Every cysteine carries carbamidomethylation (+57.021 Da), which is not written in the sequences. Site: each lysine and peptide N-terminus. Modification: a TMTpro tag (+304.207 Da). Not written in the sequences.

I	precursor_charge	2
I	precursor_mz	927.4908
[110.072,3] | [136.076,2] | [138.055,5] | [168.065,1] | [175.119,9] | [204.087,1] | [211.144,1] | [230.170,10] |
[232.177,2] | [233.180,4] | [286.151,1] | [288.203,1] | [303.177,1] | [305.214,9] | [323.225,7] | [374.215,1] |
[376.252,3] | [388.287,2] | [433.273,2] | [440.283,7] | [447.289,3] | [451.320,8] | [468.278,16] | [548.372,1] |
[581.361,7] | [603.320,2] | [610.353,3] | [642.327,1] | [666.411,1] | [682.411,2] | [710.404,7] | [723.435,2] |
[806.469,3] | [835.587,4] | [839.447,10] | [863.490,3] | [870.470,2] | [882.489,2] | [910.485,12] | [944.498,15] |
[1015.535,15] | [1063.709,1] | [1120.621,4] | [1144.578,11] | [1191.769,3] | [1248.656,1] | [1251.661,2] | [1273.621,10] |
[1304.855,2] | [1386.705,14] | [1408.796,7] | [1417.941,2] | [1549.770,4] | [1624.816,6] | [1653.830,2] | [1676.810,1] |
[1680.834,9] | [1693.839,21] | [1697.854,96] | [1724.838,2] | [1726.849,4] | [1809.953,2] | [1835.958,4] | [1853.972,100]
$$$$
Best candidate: YLEEAPLMTQAQR
Confidence: near certain, 99%
Calculated monoisotopic mass: 1852.9678 Da; Precursor mass error: -0.4 ppm; Matched intensity: 52%; Backbone bonds with an ion: 10 of 12; Source protein: Tether containing UBX domain for GLUT4 isoform X1 (ASPSCR1, A0A9F2PN57); Residues: 360-372; Protein's organism: Python bivittatus; Neutral mass: 1852.967 Da; Order not fixed by the main ion series: P6-L7, T9-Q10
Ion assignments:
1853.972	p
468.278	b1
944.498	y8
1015.535	y9
1386.705	y12
910.485	b5
1144.578	y10
1273.621	y11
839.447	b4
175.119	y1
305.214	tag ion
581.361	b2
710.404	b3
440.283	a1
1120.621	b7
1251.661	b8
603.320	y5
882.489	a5
682.411	a3
136.076	Y immonium
642.327	int(PLMTQA)
374.215	y3
286.151	y2-17
303.177	y2

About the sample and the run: Taxonomy: Python bivittatus. Sample details: material: heart ventricle tissue; mixed: pooled feeding timepoints (TMT multiplex). Protein cleavage by trypsin. The instrument in this experiment was Q Exactive HF-X. Note that fragments of known charge are reported as if singly charged.